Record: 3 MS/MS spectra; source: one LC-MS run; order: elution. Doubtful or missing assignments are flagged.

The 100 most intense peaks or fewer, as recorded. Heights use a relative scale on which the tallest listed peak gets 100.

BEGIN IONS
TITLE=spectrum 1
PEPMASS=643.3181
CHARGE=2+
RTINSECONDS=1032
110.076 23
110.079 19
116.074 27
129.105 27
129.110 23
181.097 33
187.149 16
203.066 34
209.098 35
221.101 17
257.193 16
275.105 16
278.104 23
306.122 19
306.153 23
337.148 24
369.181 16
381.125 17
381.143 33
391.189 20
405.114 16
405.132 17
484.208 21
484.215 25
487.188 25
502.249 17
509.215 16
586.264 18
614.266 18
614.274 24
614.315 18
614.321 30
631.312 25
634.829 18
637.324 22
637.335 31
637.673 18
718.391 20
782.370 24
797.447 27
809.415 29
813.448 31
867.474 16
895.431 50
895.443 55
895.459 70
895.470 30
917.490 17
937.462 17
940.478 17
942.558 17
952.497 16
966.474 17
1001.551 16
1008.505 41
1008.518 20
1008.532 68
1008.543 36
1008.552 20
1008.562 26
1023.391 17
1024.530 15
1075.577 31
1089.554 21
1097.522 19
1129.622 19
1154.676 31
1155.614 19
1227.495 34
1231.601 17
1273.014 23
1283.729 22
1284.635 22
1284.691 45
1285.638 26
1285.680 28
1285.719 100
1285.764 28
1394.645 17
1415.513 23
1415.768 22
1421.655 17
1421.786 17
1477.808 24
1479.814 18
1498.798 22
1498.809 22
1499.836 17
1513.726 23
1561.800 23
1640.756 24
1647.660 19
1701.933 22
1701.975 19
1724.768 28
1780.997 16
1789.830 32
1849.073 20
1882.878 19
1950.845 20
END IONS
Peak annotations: 1008.532 -> b(10); 895.443 -> b(9); 809.415 -> y(8); 1285.638 -> precursor; 782.370 -> b(8); 278.104 -> y(3); 391.189 -> y(4); 614.266 -> b(6); 937.462 -> y(9); 1024.530 -> y(10)
Peptide: GGFSQHPALISDG, 90%
Error: +9.2 ppm
Matched intensity: 12%
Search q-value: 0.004

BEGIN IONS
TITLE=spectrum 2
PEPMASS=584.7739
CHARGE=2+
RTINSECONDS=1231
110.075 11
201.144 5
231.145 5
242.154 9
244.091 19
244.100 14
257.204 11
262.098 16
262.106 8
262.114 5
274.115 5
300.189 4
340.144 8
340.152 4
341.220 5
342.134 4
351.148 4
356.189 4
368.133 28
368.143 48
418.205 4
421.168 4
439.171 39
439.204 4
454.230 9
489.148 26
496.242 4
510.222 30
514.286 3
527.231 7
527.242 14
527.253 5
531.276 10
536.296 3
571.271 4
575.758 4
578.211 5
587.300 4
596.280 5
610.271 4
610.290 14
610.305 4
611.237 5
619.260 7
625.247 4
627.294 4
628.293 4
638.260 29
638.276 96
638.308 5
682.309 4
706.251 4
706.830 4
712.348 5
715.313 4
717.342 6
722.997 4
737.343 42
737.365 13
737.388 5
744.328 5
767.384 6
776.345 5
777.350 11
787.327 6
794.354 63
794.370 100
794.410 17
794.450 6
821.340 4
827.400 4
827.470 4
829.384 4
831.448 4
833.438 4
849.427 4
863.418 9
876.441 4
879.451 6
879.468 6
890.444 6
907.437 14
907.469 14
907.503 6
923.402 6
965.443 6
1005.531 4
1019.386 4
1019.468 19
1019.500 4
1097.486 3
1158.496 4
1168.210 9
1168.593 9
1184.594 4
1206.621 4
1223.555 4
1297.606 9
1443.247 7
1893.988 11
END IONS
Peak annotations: 794.370 -> y(8); 638.260 -> y(7); 244.091 -> b(3)-H2O; 907.437 -> b(9); 777.350 -> y(8)-NH3; 531.276 -> b(5); 454.230 -> b(9)²⁺; 262.106 -> b(3); 890.444 -> b(9)-NH3; 879.451 -> a(9); 776.345 -> y(8)-H2O; 575.758 -> precursor-H2O²⁺
Peptide: SSSLRTSSTGDA, 30% or GGFTQM(ox)IREGG, 10%

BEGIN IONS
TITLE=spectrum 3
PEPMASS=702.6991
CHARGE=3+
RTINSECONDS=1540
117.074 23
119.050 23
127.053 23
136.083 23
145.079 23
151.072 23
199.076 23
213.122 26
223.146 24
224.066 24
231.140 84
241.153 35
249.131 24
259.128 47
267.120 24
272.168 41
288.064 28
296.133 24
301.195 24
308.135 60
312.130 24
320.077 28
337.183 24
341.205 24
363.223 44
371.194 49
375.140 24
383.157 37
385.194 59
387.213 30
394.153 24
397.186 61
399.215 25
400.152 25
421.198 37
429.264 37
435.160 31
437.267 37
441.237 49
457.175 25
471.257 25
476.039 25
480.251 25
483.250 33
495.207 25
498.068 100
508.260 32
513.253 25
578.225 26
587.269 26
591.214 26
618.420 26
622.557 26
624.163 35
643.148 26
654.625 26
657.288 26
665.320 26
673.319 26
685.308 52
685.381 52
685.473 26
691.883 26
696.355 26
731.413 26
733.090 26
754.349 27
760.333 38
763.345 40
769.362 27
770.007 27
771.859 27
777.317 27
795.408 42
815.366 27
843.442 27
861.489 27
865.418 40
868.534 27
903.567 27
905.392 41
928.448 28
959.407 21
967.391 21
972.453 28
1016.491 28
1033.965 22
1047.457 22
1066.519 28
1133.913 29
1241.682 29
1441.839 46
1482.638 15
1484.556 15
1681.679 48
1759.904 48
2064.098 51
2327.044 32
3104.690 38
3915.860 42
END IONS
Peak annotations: -
Peptide: not identified

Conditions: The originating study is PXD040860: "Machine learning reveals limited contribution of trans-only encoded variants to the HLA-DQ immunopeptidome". The material is from Homo sapiens. Recorded for this sample: run type: fraction series; strain: IHW09100; material: HLA-homozygous B lymphoblastoid cells; medium: RPMI with 15% fetal bovine serum and sodium pyruvate; extract: HLA-DQ-bound peptides (SPVL3 antibody affinity eluate); fraction: RP-HPLC fraction 19. No digest: the peptides were measured without adding a protease. Instrument used: TripleTOF 5600.